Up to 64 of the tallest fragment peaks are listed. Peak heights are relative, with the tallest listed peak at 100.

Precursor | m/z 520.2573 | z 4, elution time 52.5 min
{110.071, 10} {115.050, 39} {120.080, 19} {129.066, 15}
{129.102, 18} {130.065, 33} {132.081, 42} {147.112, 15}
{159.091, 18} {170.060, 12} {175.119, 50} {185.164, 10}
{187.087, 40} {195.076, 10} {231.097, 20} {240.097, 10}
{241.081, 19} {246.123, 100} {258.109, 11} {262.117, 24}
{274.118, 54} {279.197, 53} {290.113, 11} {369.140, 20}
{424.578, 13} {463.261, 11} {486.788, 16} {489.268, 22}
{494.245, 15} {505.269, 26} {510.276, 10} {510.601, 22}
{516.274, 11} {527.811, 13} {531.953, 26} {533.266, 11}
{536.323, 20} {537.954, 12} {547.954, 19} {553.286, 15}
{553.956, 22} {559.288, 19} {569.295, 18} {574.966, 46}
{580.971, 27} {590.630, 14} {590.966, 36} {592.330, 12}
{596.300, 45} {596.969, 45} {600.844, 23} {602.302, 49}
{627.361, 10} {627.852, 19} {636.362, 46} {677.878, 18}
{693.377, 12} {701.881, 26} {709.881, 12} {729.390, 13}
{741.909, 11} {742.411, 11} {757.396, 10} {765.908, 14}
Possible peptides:
1. SWEEQM(+15.99)AEVGRSDLIRR: 0.99
Chemical formula: C86H140N28O30S
Theoretical neutral mass: 2077.0011 Da
Error: -0.5 ppm
Share of listed intensity explained: 38%
Protein's organism: Mus musculus
Order taken from the database: S1-W2, G10-D13, L14-R16
Assignments:
m/z 159.091: Imm-W
m/z 175.119: y1
m/z 246.123: a2
m/z 274.118: b2
m/z 279.197: y4(2+)
m/z 424.578: y11(3+)
m/z 486.788: y8(2+)
m/z 516.274: y13(3+)
m/z 527.811: y9-NH3(2+)
m/z 536.323: y9(2+)
m/z 559.288: y14(3+)
m/z 592.330: y10-NH3(2+)
m/z 600.844: y10(2+)
m/z 602.302: y15(3+)
m/z 627.361: y11-H2O(2+)
m/z 627.852: y11-NH3(2+)
m/z 636.362: y11(2+)
m/z 677.878: y12-CH4SO(2+)
m/z 709.881: y12(2+)

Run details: The study covers Homo sapiens and Mus musculus. Sample conditions: strain: C57BL/6; material: cerebellum; genotype: wild type; extract: whole tissue lysate (8 M urea); method: Orbitrap Exploris 480. Protease for the digest: trypsin. Fragmented by HCD.